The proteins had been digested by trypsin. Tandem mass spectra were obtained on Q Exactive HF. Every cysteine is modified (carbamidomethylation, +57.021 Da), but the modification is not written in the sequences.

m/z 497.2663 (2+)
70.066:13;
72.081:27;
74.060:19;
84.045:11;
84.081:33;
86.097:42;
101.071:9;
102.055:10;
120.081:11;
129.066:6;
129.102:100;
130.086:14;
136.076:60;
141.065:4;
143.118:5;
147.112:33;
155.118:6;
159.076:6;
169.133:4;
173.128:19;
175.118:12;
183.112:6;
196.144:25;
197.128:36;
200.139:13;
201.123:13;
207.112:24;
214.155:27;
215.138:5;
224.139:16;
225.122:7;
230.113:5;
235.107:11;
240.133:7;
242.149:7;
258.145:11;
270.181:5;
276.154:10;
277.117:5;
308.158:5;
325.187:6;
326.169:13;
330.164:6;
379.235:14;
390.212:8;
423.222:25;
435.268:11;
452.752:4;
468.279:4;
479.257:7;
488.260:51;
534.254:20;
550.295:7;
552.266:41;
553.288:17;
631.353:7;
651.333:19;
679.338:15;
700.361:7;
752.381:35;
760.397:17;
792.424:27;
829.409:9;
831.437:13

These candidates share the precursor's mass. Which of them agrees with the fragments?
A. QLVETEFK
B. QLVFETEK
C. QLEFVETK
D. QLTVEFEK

Option D: QLTVEFEK. Looking at matched b and y ions, we get 5 for A, 4 for B, 3 for C and 8 for D.

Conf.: firm
Fragment assignments: 147.112 = y1, 276.154 = y2, 423.222 = y3, 552.266 = y4, 651.333 = y5, 326.169 = y5++, 752.381 = y6, 242.149 = b2, 129.102 = y1-H2O, 130.086 = y1-NH3, 258.145 = y2-H2O, 534.254 = y4-H2O, 224.139 = b2-H2O, 225.122 = b2-NH3, 325.187 = b3-H2O, 700.361 = b6-H2O, 829.409 = b7-H2O, 101.071 = a1, 214.155 = a2, 488.260 = precursor-H2O++, 173.128 = int TV-CO, 183.112 = int TV-H2O, 197.128 = int LT-H2O, 201.123 = int TV, 215.138 = int LT, 277.117 = int EF, 330.164 = int TVE, 72.081 = imm V, 74.060 = imm T, 84.045 = imm E-H2O, 84.081 = imm K-NH3, 86.097 = imm L/I, 102.055 = imm E, 120.081 = imm F
Probably co-isolated: YAELQGWK (2+), giving 235.107 = b2, 390.212 = y3, 631.353 = y5, 760.397 = y6, 831.437 = y7